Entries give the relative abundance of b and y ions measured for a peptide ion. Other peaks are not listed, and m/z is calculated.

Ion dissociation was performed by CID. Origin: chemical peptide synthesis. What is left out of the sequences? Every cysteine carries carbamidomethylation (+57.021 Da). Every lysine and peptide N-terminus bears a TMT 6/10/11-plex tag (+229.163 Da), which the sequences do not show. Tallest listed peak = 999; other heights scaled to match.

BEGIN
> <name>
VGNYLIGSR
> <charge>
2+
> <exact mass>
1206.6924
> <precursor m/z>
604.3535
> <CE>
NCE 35
(175.119 60) y1
(262.151 100) y2
(273.174 20) y5++
(319.172 80) y3
(329.239 260) b1
(386.260 80) b2
(432.257 100) y4
(440.238 10) y8++
(500.303 250) b3
(545.341 140) y5
(663.366 480) b4
(708.404 140) y6
(776.450 999) b5
(822.447 110) y7
(879.468 999) y8
(889.534 779) b6
(946.556 220) b7
(1033.588 310) b8
END

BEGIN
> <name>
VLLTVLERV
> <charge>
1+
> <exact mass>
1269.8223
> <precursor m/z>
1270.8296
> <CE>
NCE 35
(442.323 130) b2
(516.314 30) y4
(555.407 290) b3
(615.382 30) y5
(656.454 400) b4
(716.430 30) y6
(755.523 679) b5
(829.514 30) y7
(868.607 559) b6
(942.598 30) y8
(997.649 789) b7
(1153.751 999) b8
END

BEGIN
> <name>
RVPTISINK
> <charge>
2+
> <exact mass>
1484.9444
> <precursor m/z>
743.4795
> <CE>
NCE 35
(345.721 10) y4++
(376.276 310) y1
(386.271 450) b1
(402.263 10) y5++
(442.282 20) b6++
(485.340 210) b2
(490.319 250) y2
(498.824 40) b7++
(501.313 30) y7++
(550.847 30) y8++
(555.845 140) b8++
(582.393 30) b3
(603.403 130) y3
(683.440 80) b4
(690.435 340) y4
(796.524 100) b5
(803.519 130) y5
(883.556 80) b6
(904.567 60) y6
(996.640 130) b7
(1001.619 999) y7
(1100.688 569) y8
(1110.683 280) b8
END

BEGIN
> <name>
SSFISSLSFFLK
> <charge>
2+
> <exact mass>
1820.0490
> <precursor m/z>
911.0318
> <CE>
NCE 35
(317.202 80) b1
(376.276 649) y1
(404.234 150) b2
(489.360 410) y2
(492.310 50) y6++
(535.826 60) y7++
(551.303 390) b3
(579.342 20) y8++
(636.428 420) y3
(664.387 460) b4
(709.418 200) y10++
(751.419 400) b5
(752.934 140) y11++
(783.497 529) y4
(838.451 729) b6
(870.529 999) y5
(951.535 200) b7
(983.613 200) y6
(1038.567 260) b8
(1070.645 310) y7
(1157.677 659) y8
(1185.635 260) b9
(1270.761 240) y9
(1332.704 240) b10
(1417.829 120) y10
(1445.788 380) b11
(1504.861 120) y11
END

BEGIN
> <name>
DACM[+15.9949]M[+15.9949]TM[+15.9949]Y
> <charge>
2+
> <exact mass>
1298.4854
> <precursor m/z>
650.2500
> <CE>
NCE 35
(329.117 444) y2
(345.197 111) b1
(416.234 167) b2
(430.164 388) y3
(576.265 444) b3
(577.200 333) y4
(723.300 333) b4
(724.235 333) y5
(870.336 666) b5
(884.266 167) y6
(955.303 111) y7
(971.383 999) b6
(1118.419 222) b7
END

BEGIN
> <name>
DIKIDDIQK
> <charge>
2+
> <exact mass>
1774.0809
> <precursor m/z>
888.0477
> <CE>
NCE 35
(345.197 50) b1
(376.276 110) y1
(458.281 20) b2
(504.334 70) y2
(522.329 30) b5++
(579.842 80) b6++
(617.418 490) y3
(659.411 60) y7++
(700.414 50) b8++
(715.953 999) y8++
(732.445 380) y4
(815.539 130) b3
(847.472 90) y5
(928.623 60) b4
(960.556 80) y6
(1043.650 360) b5
(1158.677 480) b6
(1271.761 40) b7
(1317.814 40) y7
(1399.820 60) b8
(1430.898 40) y8
END

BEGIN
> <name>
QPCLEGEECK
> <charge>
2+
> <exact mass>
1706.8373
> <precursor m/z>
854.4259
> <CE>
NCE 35
(358.229 390) b1
(376.276 60) y1
(455.282 10) b2
(536.306 190) y2
(615.312 50) b3
(665.349 180) y3
(675.815 180) y9++
(728.396 80) b4
(794.392 40) y4
(857.439 20) b5
(914.460 20) b6
(980.456 150) y6
(1043.503 90) b7
(1093.540 90) y7
(1172.546 90) b8
(1253.570 30) y8
(1332.576 50) b9
(1350.623 999) y9
END

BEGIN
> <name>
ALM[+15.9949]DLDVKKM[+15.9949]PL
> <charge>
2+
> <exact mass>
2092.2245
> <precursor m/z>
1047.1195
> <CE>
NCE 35
(301.207 44) b1
(414.291 111) b2
(561.327 44) b3
(595.391 266) y6++
(652.904 22) y7++
(676.354 488) b4
(680.899 22) b8++
(709.446 400) y8++
(733.448 111) y4
(766.960 22) y9++
(789.438 111) b5
(840.477 621) y10++
(859.528 777) b9++
(897.019 89) y11++
(904.465 999) b6
(933.046 932) b10++
(981.572 67) b11++
(1003.533 155) b7
(1090.706 155) y5
(1189.774 777) y6
(1304.801 155) y7
(1360.791 155) b8
(1417.885 444) y8
(1532.912 67) y9
(1679.948 44) y10
(1718.049 44) b9
(1793.032 22) y11
(1865.084 22) b10
END

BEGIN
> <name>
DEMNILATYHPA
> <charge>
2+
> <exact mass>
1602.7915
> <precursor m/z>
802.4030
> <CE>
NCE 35
(324.167 30) y3
(345.197 100) b1
(474.240 40) b2
(487.230 20) y4
(588.278 30) y5
(605.280 30) b3
(659.315 30) y6
(709.353 500) b10++
(719.323 100) b4
(757.879 999) b11++
(772.399 100) y7
(832.407 230) b5
(885.483 10) y8
(945.491 120) b6
(999.526 20) y9
(1016.528 160) b7
(1117.576 130) b8
(1130.566 20) y10
(1259.609 30) y11
(1280.639 190) b9
(1417.698 60) b10
END

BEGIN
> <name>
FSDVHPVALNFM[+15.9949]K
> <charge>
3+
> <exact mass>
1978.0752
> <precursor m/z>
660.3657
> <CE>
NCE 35
(335.693 14) y3++
(376.276 428) y1
(377.239 128) b1
(392.715 29) y4++
(408.216 271) b5++
(449.257 29) y5++
(456.742 114) b6++
(464.271 29) b2
(484.775 43) y6++
(506.277 414) b7++
(523.311 228) y2
(534.310 71) y7++
(541.795 999) b8++
(579.298 899) b3
(582.836 899) y8++
(598.337 457) b9++
(651.366 585) y9++
(655.359 14) b10++
(670.380 314) y3
(678.366 257) b4
(700.900 771) y10++
(728.893 371) b11++
(758.413 29) y11++
(784.422 485) y4
(801.929 114) y12++
(802.411 100) b12++
(815.425 757) b5
(897.507 243) y5
(912.478 214) b6
(968.544 228) y6
(1067.612 29) y7
(1082.583 14) b8
(1164.665 200) y8
END

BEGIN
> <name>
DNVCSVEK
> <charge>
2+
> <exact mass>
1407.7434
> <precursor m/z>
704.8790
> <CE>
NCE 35
(345.197 599) b1
(346.213 50) y4++
(376.276 999) y1
(426.228 10) y5++
(459.240 490) b2
(475.763 30) y6++
(505.318 549) y2
(532.784 10) y7++
(558.308 669) b3
(604.387 300) y3
(691.419 539) y4
(718.339 300) b4
(805.371 390) b5
(851.449 889) y5
(904.440 380) b6
(950.518 430) y6
(1033.482 969) b7
(1064.561 929) y7
END

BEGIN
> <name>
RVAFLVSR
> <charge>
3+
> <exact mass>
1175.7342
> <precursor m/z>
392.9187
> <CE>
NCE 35
(131.579 40) y2++
(175.119 410) y1
(181.113 20) y3++
(193.639 380) b1++
(237.655 40) y4++
(243.174 80) b2++
(262.151 340) y2
(278.692 150) b3++
(311.190 40) y5++
(346.708 30) y6++
(352.226 260) b4++
(361.219 999) y3
(386.271 40) b1
(396.242 10) y7++
(408.768 739) b5++
(458.303 769) b6++
(474.303 739) y4
(485.340 20) b2
(501.819 869) b7++
(556.377 40) b3
(621.372 240) y5
(692.409 110) y6
(703.445 50) b4
(791.477 60) y7
(816.529 110) b5
END

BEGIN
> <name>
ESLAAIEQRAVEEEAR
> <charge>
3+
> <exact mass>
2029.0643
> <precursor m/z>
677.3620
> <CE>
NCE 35
(246.156 405) y2
(359.213 63) b1
(375.199 101) y3
(446.245 38) b2
(480.249 13) y8++
(504.241 190) y4
(544.278 771) y9++
(559.329 89) b3
(608.799 13) y10++
(614.348 202) b9++
(630.366 164) b4
(633.284 101) y5
(649.867 114) b10++
(665.341 89) y11++
(699.401 126) b11++
(700.860 25) y12++
(701.403 266) b5
(732.352 89) y6
(736.379 76) y13++
(763.922 557) b12++
(792.921 25) y14++
(803.389 164) y7
(814.487 240) b6
(828.444 303) b13++
(836.437 101) y15++
(892.965 999) b14++
(928.484 291) b15++
(943.530 417) b7
(1071.588 25) b8
END

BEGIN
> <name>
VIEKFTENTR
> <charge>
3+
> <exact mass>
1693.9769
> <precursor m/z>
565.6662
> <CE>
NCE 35
(175.119 120) y1
(260.130 10) y4++
(276.167 50) y2
(329.239 230) b1
(390.210 370) y3
(442.323 110) b2
(464.815 250) b4++
(519.252 80) y4
(538.349 320) b5++
(571.365 140) b3
(588.873 320) b6++
(620.300 70) y5
(627.338 180) y8++
(653.395 999) b7++
(683.880 799) y9++
(710.416 849) b8++
(760.940 729) b9++
(767.368 110) y6
(928.623 10) b4
(1124.626 10) y7
(1176.739 10) b6
(1366.753 10) y9
END